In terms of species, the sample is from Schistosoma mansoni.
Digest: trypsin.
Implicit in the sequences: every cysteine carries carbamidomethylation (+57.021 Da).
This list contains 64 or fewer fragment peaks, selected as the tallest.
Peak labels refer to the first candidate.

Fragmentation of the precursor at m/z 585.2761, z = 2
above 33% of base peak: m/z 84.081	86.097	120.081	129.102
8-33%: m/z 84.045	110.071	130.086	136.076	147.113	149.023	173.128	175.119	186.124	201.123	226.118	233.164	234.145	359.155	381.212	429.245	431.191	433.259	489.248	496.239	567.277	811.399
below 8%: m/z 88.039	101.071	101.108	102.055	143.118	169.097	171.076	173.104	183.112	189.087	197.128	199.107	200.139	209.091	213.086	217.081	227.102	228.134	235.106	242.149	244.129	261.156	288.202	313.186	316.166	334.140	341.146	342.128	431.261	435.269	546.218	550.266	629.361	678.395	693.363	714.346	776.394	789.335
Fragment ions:
* 147.113 = y1
* 234.145 = y2
* 381.212 = y3
* 496.239 = y4
* 567.277 = y5
* 714.346 = y6
* 811.399 = y7
* 244.129 = b2
* 359.155 = b3
* 789.335 = b7
* 129.102 = y1-H2O
* 130.086 = y1-NH3
* 226.118 = b2-H2O
* 227.102 = b2-NH3
* 341.146 = b3-H2O
* 342.128 = b3-NH3
* 101.108 = a1
* 316.166 = internal PFA
* 334.140 = internal FAD
* 431.191 = internal DPFA
* 84.081 = K-NH3 immonium
* 88.039 = D immonium
* 120.081 = F immonium
Putative peptide: KDDPFADFSK
Chance of being right: 99%
Elemental formula: C53H76N12O18
Mass error: -2.1 ppm
Intensity explained: 53%
Backbone bonds with an ion: 8 of 9
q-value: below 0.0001
From protein: Vesicular integral-membrane protein vip36 (Mannose-binding lectin 2)-related (G4M103)
Position in protein: 238-247
Order not shown by the fragments: K1-D2